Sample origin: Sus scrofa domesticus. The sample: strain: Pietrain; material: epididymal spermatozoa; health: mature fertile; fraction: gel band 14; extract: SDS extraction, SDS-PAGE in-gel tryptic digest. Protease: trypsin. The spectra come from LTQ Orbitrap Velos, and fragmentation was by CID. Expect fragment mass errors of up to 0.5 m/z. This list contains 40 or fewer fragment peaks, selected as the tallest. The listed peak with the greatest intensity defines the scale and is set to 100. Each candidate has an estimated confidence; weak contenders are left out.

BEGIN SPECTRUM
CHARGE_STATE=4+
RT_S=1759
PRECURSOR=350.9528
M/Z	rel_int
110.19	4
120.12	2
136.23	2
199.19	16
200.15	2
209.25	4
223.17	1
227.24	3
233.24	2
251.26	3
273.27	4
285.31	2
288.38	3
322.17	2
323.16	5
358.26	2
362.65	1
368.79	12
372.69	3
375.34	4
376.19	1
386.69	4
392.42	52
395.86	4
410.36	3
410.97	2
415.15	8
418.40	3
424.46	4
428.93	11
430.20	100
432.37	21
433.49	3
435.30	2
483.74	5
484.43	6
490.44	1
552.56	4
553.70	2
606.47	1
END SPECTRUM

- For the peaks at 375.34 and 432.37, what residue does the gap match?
  The separation is 57.03, consistent with glycine (G) at residue mass 57.02.

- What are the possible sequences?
    ILAHFHHIGSIR (99%)

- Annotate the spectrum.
  immonium H = 110.19, immonium F = 120.12, a2 = 199.19, b2 = 227.24, y2 = 288.38, y9^3 = 368.79, y3 = 375.34, y3 M+1 = 376.19, y10^3 = 392.42, y7^2 = 410.36, y4-NH3 = 415.15, b7^2 = 428.93, y11^3 = 430.20, y4 = 432.37, y4 M+1 = 433.49, b4 = 435.30, y9^2 = 552.56

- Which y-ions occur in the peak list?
  y2, y3, y4, y7, y9, y10 and y11.

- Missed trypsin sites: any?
  Missed cleavages: none.

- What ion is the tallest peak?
  For m/z 430.20, the assignment is y11^3: the last 11 residues (LAHFHHIGSIR), charge 3+.